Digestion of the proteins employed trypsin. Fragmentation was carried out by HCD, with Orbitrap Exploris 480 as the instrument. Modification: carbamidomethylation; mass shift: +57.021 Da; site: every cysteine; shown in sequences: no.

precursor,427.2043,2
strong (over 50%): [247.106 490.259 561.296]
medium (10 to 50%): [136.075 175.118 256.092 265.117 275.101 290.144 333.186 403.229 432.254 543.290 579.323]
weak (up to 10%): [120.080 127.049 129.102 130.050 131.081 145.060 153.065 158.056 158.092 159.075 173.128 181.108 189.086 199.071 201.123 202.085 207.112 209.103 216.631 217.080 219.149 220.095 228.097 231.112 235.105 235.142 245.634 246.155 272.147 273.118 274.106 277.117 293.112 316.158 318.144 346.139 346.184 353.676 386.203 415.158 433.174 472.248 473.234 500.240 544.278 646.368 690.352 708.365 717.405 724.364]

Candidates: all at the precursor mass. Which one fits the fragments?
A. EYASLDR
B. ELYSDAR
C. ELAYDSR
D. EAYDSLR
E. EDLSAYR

Chosen: A (EYASLDR).

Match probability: 99%
Fragment annotation:
ion	m/z
y5	561.296
y4	490.259
a2	265.117
immonium Y	136.075
y1	175.118
y3	403.229
y2	290.144
b2-H2O	275.101
y5-H2O	543.290
int AS-CO	131.081
int AS	159.075
y2-NH3	273.118
y6	724.364
b2	293.112
y1-NH3	158.092
y4-H2O	472.248
y5-H2O 2+	272.147
b3-H2O	346.139
int SL-CO	173.128
b4-H2O	433.174
int YA-CO	207.112
int YA	235.105
y3-NH3	386.203
y4 2+	245.634
y4-NH3	473.234
int SL	201.123
y6-H2O 2+	353.676